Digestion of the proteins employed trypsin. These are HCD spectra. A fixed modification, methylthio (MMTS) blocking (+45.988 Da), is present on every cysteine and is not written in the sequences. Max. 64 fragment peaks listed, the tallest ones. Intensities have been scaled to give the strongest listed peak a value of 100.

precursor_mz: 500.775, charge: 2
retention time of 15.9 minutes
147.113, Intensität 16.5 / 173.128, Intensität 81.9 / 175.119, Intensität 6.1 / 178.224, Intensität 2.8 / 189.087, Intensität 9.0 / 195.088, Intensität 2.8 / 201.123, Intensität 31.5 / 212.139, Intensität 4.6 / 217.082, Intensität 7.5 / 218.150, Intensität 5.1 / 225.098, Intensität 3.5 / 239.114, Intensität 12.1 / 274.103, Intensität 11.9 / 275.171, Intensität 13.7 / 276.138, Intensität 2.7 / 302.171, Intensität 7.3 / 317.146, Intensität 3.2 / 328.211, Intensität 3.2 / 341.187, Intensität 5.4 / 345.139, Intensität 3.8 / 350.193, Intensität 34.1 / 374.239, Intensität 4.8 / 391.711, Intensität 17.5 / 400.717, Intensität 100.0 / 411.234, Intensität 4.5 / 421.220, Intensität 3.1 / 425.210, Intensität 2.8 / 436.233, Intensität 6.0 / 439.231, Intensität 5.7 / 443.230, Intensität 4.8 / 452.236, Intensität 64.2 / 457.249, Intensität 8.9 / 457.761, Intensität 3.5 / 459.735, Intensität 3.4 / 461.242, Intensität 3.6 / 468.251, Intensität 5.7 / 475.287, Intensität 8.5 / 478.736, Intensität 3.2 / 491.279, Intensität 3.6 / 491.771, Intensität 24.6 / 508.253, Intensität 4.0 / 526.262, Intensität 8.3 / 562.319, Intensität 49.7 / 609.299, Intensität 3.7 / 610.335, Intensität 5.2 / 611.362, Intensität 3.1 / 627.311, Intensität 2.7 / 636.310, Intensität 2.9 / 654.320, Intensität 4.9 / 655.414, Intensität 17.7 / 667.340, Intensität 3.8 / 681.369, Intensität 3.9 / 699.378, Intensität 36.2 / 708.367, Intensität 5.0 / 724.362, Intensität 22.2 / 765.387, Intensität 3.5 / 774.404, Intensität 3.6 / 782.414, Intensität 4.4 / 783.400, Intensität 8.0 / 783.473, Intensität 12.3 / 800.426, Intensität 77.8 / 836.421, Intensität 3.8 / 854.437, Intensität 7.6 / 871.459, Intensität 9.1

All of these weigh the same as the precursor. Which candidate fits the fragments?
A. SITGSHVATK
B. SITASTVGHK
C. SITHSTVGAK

C, namely SITHSTVGAK. Matched b and y ions: 8 for A, 9 for B and 17 for C.

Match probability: 0.99
Ions assigned: y1 (147.113) | a2 (173.128) | int(ST) (189.087) | b2 (201.123) | y2 (218.150) | int(HS) (225.098) | int(TH) (239.114) | y3 (275.171) | b3 (302.171) | y7-18^2+ (341.187) | y7^2+ (350.193) | y4 (374.239) | y8-18^2+ (391.711) | y8^2+ (400.717) | a4 (411.234) | b4-18 (421.220) | b4 (439.231) | y5 (475.287) | precursor-18^2+ (491.771) | b5-18 (508.253) | b5 (526.262) | y6 (562.319) | b6-18 (609.299) | b6 (627.311) | y7-18 (681.369) | y7 (699.378) | b7-18 (708.367) | b8-18 (765.387) | y8-18 (782.414) | b8 (783.400) | y8 (800.426) | b9-18 (836.421) | b9 (854.437)
Probable co-eluting peptide: SEGAPSPVKK, charge 2, m/z 500.28; its peaks: b2 (217.082) | b3 (274.103) | b4 (345.139) | y6 (655.414) | y8 (783.473)